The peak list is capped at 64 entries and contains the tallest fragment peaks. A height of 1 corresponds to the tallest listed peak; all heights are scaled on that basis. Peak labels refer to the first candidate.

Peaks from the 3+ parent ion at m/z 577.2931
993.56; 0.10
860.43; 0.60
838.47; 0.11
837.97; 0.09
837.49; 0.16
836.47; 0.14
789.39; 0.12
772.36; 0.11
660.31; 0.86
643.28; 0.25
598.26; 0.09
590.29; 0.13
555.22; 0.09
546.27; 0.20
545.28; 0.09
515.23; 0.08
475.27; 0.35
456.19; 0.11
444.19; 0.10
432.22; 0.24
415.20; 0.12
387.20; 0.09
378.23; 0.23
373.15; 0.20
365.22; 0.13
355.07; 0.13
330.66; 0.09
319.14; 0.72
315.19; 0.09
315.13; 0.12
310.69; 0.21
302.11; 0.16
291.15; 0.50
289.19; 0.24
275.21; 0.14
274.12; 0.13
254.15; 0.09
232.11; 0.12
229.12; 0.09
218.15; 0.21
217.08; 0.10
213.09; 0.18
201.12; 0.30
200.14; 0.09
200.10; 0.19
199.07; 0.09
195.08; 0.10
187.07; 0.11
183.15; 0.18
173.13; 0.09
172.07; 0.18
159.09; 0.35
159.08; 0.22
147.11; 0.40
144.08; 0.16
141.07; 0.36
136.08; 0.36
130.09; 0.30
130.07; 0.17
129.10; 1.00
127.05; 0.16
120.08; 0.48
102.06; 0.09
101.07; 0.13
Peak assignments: y1 = 147.11; y2 = 218.15; y3 = 289.19; y4 = 475.27; y5 = 590.29; y7 = 789.39; y8 = 860.43; b1 = 172.07; b2 = 319.14; b3 = 432.22; b4 = 546.27; b5 = 660.31; y1-H2O = 129.10; y1-NH3 = 130.09; y2-H2O = 200.14; y2-NH3 = 201.12; y7-NH3 = 772.36; b2-NH3 = 302.11; b3-NH3 = 415.20; b5-NH3 = 643.28; a1 = 144.08; a2 = 291.15; internal AD-CO = 159.08; internal AD = 187.07; internal AQ = 200.10; internal QAD = 315.13; internal ADW = 373.15; internal ADWA = 444.19; Q immonium = 101.07; F immonium = 120.08; W immonium = 159.09
Assignment: (cam)-NFINNPLAQADWAAK
Probability: 0.85
Other contenders: something else, 0.15
PTMs: carbamidomethylation on the N-terminus; Elemental formula: C78H116N22O23; Error: -0.5 ppm; Bond coverage: 12 of 14; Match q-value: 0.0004; Protein's organism: Pteropus alecto; Order not shown by the fragments: P6-L7, Q9-A10

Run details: The proteins underwent trypsin digestion. Fragmentation: HCD; instrument: Q Exactive HF.